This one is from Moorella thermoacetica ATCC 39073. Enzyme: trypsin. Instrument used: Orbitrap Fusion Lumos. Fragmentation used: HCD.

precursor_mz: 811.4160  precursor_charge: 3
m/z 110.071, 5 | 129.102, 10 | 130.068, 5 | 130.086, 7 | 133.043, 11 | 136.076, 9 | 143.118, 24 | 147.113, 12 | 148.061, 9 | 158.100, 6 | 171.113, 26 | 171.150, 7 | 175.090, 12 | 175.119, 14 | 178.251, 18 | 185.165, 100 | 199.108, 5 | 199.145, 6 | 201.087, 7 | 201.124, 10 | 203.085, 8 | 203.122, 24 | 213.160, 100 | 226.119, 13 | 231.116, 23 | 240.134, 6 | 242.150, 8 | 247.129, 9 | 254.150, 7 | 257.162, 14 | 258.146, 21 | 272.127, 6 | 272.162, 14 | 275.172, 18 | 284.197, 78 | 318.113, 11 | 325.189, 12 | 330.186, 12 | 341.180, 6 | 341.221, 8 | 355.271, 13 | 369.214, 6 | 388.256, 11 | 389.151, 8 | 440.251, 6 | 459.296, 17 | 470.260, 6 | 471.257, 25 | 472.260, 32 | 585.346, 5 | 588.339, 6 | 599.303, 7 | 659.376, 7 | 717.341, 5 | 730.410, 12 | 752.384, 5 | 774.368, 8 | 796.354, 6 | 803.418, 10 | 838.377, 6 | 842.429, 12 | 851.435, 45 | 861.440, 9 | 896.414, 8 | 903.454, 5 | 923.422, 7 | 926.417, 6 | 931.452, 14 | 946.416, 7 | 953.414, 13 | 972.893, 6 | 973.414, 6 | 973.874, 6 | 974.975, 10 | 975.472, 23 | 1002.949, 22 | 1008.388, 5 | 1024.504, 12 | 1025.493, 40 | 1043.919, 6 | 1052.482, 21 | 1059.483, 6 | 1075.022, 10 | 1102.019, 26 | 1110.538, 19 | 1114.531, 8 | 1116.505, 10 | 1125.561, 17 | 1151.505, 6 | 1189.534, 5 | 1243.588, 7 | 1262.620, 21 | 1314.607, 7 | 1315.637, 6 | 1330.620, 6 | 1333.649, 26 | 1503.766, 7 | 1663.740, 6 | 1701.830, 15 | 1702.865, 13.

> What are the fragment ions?
147.113 is y1 | 275.172 is y2 | 388.256 is y3 | 459.296 is y4 | 588.339 is y5 | 659.376 is y6 | 330.186 is y6++ | 730.410 is y7 | 861.440 is y8 | 1024.504 is y9 | 1125.561 is y10 | 1262.620 is y11 | 1333.649 is y12 | 1503.766 is y14 | 752.384 is y14++ | 851.435 is y16++ | 931.452 is y17++ | 974.975 is y18++ | 1025.493 is y19++ | 1075.022 is y20++ | 1110.538 is y21++ | 213.160 is b2 | 284.197 is b3 | 129.102 is y1-H2O | 130.086 is y1-NH3 | 257.162 is y2-H2O | 258.146 is y2-NH3 | 1315.637 is y12-H2O | 842.429 is y16-H2O++ | 1102.019 is y21-NH3++ | 185.165 is a2 | 143.118 is internal VA-CO | 171.113 is internal VA | 175.090 is internal MA-CO | 199.108 is internal PT | 201.087 is internal AE | 201.124 is internal VT | 203.085 is internal MA | 242.150 is internal LQ | 254.150 is internal AVT-H2O | 272.162 is internal AVT | 369.214 is internal PTGI | 440.251 is internal PTGIA | 110.071 is imm H | 133.043 is imm C(cam) | 136.076 is imm Y

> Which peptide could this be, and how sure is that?
IVAVTSC[Carbamidomethyl]PTGIAHTYMAAEALQK 0.99

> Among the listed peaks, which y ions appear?
y1, y2, y3, y4, y5, y6, y7, y8, y9, y10, y11, y12, y14, y16, y17, y18, y19, y20 and y21.

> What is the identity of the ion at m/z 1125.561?
The annotation at m/z 1125.561 is y10, which stands for the last 10 residues (TYMAAEALQK), charge 1+.